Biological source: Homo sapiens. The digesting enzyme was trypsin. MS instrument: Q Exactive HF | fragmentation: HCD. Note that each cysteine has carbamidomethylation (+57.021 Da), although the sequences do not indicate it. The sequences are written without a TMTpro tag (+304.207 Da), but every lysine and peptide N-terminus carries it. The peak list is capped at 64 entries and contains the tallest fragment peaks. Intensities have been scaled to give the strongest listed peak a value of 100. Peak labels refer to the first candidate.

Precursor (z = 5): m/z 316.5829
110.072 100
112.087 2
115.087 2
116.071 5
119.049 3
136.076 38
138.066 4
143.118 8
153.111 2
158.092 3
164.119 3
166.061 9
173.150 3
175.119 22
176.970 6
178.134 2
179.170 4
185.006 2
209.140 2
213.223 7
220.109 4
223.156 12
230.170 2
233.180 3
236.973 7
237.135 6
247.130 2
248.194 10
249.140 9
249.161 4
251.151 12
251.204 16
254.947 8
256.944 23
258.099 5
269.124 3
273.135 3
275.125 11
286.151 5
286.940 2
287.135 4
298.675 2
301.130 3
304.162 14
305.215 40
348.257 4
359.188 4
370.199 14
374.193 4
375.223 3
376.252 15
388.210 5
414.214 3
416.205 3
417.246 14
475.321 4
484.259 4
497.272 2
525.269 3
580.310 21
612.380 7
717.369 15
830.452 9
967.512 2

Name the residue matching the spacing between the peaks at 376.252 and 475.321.
Spacing 99.069 -> valine (V), residue mass 99.068.

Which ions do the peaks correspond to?
110.072 [imm. H], 305.215 [intact tag], 136.076 [imm. Y], 175.119 [y1], 580.310 [y4], 717.369 [y5], 376.252 [b1], 304.162 [y2], 417.246 [y3], 251.151 [int HL], 223.156 [int HL-CO], 275.125 [int HH], 830.452 [y6], 612.380 [b3], 237.135 [int VH], 388.210 [int HHL], 286.151 [y2-H2O], 359.188 [y5^2], 287.135 [y2-NH3], 484.259 [y7^2], 374.193 [int VHH], 475.321 [b2], 348.257 [a1], 525.269 [int HHLH], 301.130 [int HY], 375.223 [b4^2], 158.092 [y1-NH3], 273.135 [int HY-CO], 414.214 [int LHY], 112.087 [imm. R-NH3], 247.130 [int HH-CO], 967.512 [y7], 209.140 [int VH-CO]

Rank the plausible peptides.
AVHHLHYIER
Match probability: 0.99